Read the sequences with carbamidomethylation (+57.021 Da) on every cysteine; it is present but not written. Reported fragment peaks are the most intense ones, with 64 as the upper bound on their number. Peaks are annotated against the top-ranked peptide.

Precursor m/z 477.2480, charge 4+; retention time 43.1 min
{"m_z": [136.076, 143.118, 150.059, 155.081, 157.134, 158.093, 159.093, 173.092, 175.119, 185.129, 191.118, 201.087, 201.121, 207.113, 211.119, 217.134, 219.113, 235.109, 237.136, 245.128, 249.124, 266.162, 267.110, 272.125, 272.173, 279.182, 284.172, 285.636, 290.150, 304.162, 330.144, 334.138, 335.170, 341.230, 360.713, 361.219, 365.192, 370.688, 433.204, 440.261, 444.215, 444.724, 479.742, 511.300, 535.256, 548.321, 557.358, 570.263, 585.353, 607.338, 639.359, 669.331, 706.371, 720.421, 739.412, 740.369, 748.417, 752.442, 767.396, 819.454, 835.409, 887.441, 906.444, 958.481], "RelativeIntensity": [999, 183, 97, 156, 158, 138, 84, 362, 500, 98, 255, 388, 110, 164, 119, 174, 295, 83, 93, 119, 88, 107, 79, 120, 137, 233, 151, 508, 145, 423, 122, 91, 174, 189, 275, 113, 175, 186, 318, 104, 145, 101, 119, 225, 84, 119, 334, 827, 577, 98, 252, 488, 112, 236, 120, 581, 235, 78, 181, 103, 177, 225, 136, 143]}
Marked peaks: imm. Y 136.076, a2 157.134, y1-NH3 158.093, internal AE-CO 173.092, y1 175.119, b2 185.129, internal AF-CO 191.118, internal AE 201.087, internal YA-CO 207.113, internal PF-CO 217.134, internal AF 219.113, internal YA 235.109, internal VH 237.136, internal PF 245.128, internal HE 267.110, internal AEA 272.125, b5-H2O²⁺ 284.172, y4²⁺ 285.636, internal AFA 290.150, y2 304.162, y5²⁺ 335.170, b3 341.230, y6²⁺ 370.688, y3 433.204, y8²⁺ 479.742, y9-H2O²⁺ 535.256, a5 557.358, y4 570.263, b5 585.353, y5 669.331, a6 720.421, y6 740.369, b6 748.417, b7 819.454, y7 887.441, y8 958.481
Call: IARPFYAEAFAVHEER
Estimated probability: 99%
Explained intensity: 72%
Precursor neutral mass: 1904.963 Da

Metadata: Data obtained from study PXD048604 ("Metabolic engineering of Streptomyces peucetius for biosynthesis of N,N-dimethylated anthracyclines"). Taxonomy: Streptomyces peucetius subsp. caesius. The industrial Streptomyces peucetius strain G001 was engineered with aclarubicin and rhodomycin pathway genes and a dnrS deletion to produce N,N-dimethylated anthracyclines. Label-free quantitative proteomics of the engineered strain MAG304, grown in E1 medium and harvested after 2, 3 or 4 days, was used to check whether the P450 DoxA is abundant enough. Proteins were cut into peptides with trypsin. Instrument: Q Exactive HF, HCD.